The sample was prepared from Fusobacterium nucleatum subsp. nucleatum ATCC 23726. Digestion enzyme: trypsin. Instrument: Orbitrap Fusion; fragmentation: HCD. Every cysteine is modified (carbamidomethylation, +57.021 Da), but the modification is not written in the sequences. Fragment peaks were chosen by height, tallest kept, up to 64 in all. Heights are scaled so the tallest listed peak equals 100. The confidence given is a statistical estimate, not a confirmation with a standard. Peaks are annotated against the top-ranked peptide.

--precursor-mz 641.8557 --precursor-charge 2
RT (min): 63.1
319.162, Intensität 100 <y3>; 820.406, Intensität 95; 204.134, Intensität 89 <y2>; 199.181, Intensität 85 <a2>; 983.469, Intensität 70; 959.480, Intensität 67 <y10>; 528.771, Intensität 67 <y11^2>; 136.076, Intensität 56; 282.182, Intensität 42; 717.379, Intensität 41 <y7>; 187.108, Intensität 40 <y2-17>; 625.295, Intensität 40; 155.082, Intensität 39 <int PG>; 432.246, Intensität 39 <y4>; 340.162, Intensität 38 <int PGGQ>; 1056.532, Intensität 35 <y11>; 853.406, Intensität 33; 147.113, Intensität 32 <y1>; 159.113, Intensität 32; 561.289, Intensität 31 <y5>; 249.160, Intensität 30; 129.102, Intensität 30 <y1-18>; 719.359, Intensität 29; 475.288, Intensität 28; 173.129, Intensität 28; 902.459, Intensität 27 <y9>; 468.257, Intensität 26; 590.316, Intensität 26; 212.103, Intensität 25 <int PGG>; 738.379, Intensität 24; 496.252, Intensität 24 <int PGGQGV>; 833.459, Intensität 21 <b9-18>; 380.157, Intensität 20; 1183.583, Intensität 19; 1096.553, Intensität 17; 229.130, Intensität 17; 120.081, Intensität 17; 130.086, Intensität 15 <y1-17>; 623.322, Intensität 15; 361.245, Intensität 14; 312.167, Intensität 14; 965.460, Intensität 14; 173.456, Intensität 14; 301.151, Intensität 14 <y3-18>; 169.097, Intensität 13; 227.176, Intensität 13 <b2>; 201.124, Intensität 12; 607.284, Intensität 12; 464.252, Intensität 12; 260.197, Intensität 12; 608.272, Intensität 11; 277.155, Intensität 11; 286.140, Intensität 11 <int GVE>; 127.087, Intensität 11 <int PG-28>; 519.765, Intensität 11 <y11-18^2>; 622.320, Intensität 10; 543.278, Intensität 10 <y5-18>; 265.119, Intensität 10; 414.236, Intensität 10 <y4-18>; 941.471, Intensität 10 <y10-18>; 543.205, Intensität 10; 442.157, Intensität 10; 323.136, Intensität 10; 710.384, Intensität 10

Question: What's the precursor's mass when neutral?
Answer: Taking the proton mass 1.00728 off the m/z and then multiplying by 2 gives 1281.697 Da.

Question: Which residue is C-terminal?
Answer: K, lysine.

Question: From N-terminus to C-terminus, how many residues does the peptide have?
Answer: It has 13 residues.

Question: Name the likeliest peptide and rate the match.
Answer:
1. LIPGGQGVEIN[+0.9840]GK	99%

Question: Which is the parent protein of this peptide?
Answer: Small ribosomal subunit protein uS9 (rpsI, Q8RGG8), residues 23 to 35.

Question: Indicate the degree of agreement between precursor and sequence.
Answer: The mass error is +3.1 ppm, as the calculated m/z is 641.8537.

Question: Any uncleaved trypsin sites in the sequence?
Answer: Missed cleavages: none.

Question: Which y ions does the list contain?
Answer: y1, y2, y3, y4, y5, y7, y9, y10 and y11.